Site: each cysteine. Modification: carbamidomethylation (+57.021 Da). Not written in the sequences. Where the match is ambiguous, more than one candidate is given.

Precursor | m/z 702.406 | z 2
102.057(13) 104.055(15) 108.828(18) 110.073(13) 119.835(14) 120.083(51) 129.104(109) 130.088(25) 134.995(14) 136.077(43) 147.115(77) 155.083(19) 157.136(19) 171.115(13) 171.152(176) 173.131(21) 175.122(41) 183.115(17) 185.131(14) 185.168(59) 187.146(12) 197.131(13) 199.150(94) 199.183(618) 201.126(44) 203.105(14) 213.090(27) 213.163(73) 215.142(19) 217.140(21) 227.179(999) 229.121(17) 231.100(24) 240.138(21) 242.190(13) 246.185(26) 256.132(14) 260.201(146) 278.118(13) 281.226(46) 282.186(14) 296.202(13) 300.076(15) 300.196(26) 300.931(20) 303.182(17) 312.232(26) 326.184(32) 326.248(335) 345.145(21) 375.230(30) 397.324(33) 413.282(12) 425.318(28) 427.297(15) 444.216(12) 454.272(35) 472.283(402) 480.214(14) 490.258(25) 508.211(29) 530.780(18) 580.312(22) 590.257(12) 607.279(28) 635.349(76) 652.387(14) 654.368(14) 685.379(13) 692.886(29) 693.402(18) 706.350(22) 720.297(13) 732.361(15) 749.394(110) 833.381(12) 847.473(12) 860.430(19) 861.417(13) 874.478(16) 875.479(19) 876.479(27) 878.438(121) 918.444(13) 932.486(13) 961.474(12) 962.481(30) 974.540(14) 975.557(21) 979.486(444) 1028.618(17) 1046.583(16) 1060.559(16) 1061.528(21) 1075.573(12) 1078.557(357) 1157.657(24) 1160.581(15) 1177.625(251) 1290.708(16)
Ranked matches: {"LLVVTENYPDLK": 0.99}
Modified residues: none | Chemical formula: C65H106N14O20 | Monoisotopic mass: 1402.7708 Da | Intensity explained: 80% | Backbone bonds with an ion: 11 of 11 | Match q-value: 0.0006 | From protein: LemA family protein (lemA, A0A1D2KQS5) | Protein positions: 105-116 | Protein's organism: Brochothrix thermosphacta | Measured neutral mass: 1402.797 Da | Order not fixed by the main ion series: none
Peak annotations: 102.057 is imm. E, 129.104 is y1-H2O, 130.088 is y1-NH3, 136.077 is imm. Y, 147.115 is y1, 173.131 is internal VT-CO, 183.115 is internal VT-H2O, 185.168 is internal LV-CO, 199.183 is a2, 201.126 is internal VT, 203.105 is internal TE-CO, 213.090 is internal PD, 213.163 is internal LV, 227.179 is b2, 229.121 is internal DL, 231.100 is internal TE, 242.190 is y2-H2O, 260.201 is y2, 278.118 is internal NY, 282.186 is internal VVT-H2O, 300.196 is internal VVT, 312.232 is internal LVV, 326.248 is b3, 345.145 is internal TEN, 375.230 is y3, 397.324 is a4, 413.282 is internal LVVT, 425.318 is b4, 444.216 is internal VTEN, 454.272 is y4-H2O, 472.283 is y4, 508.211 is internal TENY, 530.780 is y9-H2O^2, 580.312 is y10-H2O^2, 635.349 is y5, 693.402 is precursor-H2O^2, 732.361 is y6-NH3, 749.394 is y6, 860.430 is y7-H2O, 861.417 is y7-NH3, 878.438 is y7, 961.474 is y8-H2O, 979.486 is y8, 1061.528 is y9-NH3, 1078.557 is y9, 1177.625 is y10, 1290.708 is y11

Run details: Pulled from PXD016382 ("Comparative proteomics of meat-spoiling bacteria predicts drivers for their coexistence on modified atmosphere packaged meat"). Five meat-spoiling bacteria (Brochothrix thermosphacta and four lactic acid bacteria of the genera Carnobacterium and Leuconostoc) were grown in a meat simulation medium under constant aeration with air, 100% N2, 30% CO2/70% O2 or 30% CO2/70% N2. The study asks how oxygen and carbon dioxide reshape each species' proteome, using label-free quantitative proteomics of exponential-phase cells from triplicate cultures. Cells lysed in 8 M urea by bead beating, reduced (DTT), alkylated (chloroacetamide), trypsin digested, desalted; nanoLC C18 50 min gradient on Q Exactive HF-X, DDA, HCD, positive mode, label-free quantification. Recorded for this sample: material: bacterial cells; medium: meat simulation medium; time: exponential growth phase. Peptides were produced with trypsin as the protease. The fragmentation method was HCD, and the measurements were made on Q Exactive HF-X.